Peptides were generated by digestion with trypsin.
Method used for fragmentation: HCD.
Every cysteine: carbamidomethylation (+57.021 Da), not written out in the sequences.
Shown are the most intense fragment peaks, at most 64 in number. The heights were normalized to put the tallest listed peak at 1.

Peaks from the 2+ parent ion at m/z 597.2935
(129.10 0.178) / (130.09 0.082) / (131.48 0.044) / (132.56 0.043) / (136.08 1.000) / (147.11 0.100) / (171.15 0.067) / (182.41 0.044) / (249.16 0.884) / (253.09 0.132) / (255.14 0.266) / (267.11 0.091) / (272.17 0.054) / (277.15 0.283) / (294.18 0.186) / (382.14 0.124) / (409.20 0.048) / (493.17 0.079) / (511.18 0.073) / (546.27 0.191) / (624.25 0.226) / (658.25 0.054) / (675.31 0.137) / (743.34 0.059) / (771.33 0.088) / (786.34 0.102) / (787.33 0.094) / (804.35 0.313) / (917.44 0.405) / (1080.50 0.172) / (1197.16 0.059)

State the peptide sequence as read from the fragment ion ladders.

Taking the precursor at m/z 597.2935 with its charge of 2+, we get a neutral mass of 1192.572 Da.

Here is the y series, read from the C-terminus and starting from water plus a proton (19.018):
y1 147.11: +128.09 = K
y2 294.18: +147.07 = F
y3 409.20: +115.02 = D
y4 546.27: +137.07 = H
y5 675.31: +129.04 = E
y6 804.35: +129.04 = E
y7 917.44: +113.09 = L/I
y8 1080.50: +163.06 = Y
Remaining mass between the last y ion and MH+: 113.08 = L/I

The peptide comes out as LYIEEHDFK, calculated mass 1192.576 Da. The ladders do not distinguish L from I.

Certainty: firm
Assignments: 136.08 Imm-Y, 249.16 a2, 917.44 y7, 804.35 y6, 277.15 b2, 546.27 y4, 294.18 y2, 129.10 y1-18, 1080.50 y8, 675.31 y5, 253.09 int HD, 382.14 int EHD, 786.34 y6-18, 147.11 y1, 787.33 y6-17, 267.11 int EH, 130.09 y1-17, 511.18 int EEHD, 409.20 y3